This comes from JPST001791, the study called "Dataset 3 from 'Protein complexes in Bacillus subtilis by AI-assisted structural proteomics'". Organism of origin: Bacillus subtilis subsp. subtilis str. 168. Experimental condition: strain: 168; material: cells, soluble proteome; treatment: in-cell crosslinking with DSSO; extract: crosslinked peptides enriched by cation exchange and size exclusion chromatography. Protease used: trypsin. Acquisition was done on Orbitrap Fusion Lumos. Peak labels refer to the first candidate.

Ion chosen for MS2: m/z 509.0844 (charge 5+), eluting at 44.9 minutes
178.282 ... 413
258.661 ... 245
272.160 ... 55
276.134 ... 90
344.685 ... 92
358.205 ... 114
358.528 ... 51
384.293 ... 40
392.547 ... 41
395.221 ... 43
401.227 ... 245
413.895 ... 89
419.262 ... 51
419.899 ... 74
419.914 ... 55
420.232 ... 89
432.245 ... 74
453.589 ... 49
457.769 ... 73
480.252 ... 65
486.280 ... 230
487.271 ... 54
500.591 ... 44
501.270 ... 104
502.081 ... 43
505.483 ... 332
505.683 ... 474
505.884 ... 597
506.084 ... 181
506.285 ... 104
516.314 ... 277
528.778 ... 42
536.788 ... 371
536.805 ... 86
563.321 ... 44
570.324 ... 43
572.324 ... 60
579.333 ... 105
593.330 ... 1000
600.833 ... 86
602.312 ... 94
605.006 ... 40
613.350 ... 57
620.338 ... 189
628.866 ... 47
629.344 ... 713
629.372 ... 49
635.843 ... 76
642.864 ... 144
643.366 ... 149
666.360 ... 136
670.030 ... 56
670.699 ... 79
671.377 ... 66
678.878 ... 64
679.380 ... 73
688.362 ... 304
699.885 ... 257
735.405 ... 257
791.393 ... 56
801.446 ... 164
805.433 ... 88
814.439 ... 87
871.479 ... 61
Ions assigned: 419.262: y4, 516.314: y5 +P, 258.661: y5²⁺, 688.362: y7 +GD, 344.685: y7²⁺, 801.446: y8 +I, 401.227: y8²⁺, 457.769: y9²⁺ +L, 486.280: y10²⁺ +G, 536.805: y11²⁺ +T, 358.205: y11³⁺, 572.324: y12²⁺ +A, 600.833: y13²⁺ +G, 629.344: y14²⁺ +G, 419.899: y14³⁺, 678.878: y15²⁺ +V, 276.134: b2 +FQ, 791.393: b7, 501.270: b9²⁺ +PI, 536.788: b10²⁺ +A, 593.330: b11²⁺ +L, 642.864: b12²⁺ +V, 671.377: b13²⁺ +G, 699.885: b14²⁺ +G, 735.405: b15²⁺ +A, 814.439: b17²⁺ +TG, 563.321: y12-H2O²⁺, 620.338: y14-H2O²⁺, 805.433: b17-H2O²⁺, 505.483: precursor-H2O⁵⁺, 505.683: precursor-NH3⁵⁺, 272.160: TGL internal, 420.232: y14³⁺ iso1, 505.884: precursor-NH3⁵⁺ iso1, 506.084: precursor-NH3⁵⁺ iso2, 506.285: precursor-NH3⁵⁺ iso3, 643.366: b12²⁺ iso1, 679.380: y15²⁺ iso1
Plausible peptides: {"FQLAGHHPIALVGGATGLIGDPSGKK": "firm, 99%"}
Precursor mass error: -0.3 ppm
Share of listed intensity explained: 80%
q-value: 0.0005
From protein: Tyrosine--tRNA ligase 1 (tyrS1, P22326)
Location: 59-84
Measured neutral mass: 2540.386 Da
Order not shown by the fragments: F1-Q2, L3-H7, P8-I9, G20-D21, S23-K26